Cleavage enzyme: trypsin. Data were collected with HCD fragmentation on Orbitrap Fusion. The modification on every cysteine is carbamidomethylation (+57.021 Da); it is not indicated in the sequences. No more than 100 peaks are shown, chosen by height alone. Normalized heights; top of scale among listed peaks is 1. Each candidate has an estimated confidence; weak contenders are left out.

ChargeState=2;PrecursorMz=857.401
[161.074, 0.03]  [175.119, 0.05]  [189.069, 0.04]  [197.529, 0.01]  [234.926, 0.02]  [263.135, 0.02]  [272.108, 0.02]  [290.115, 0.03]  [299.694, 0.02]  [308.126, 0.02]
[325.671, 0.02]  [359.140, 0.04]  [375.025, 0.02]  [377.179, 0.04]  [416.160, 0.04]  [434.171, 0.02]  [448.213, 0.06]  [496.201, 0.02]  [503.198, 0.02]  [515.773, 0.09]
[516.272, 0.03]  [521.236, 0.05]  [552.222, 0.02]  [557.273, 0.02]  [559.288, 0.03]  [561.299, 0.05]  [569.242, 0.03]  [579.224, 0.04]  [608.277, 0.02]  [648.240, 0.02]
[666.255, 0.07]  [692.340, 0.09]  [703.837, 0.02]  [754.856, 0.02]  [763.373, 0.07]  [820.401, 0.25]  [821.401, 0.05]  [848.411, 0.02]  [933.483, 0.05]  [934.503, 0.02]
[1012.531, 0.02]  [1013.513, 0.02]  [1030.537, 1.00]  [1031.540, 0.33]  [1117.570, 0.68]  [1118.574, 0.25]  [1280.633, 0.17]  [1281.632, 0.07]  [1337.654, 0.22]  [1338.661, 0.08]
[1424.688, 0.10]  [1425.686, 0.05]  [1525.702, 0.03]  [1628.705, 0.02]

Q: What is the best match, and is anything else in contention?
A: GMTSGYSPIGAMLASDR [secure, 99%]

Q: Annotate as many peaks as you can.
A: 161.074 is a2; 175.119 is y1; 189.069 is b2; 272.108 is b3-H2O; 290.115 is b3; 308.126 is int SGY; 359.140 is b4-H2O; 377.179 is y3; 416.160 is b5-H2O; 434.171 is b5; 448.213 is y4; 515.773 is y10++; 516.272 is y10++ M+1; 559.288 is y11++; 561.299 is y5; 579.224 is b6-H2O; 666.255 is b7-H2O; 692.340 is y6; 703.837 is y14-H2O++; 754.856 is y15-NH3++; 763.373 is y7; 820.401 is y8; 821.401 is y8 M+1; 933.483 is y9; 1012.531 is y10-H2O; 1013.513 is y10-NH3; 1030.537 is y10; 1031.540 is y10 M+1; 1117.570 is y11; 1118.574 is y11 M+1; 1280.633 is y12; 1281.632 is y12 M+1; 1337.654 is y13; 1338.661 is y13 M+1; 1424.688 is y14; 1425.686 is y14 M+1

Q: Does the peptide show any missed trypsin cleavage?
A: No, none.

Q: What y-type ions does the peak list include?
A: y1, y3, y4, y5, y6, y7, y8, y9, y10, y11, y12, y13 and y14.

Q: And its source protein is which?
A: L-lysine--8-amino-7-oxononanoate transaminase (bioK1, A0A0D8FYE0), residues 284 to 300.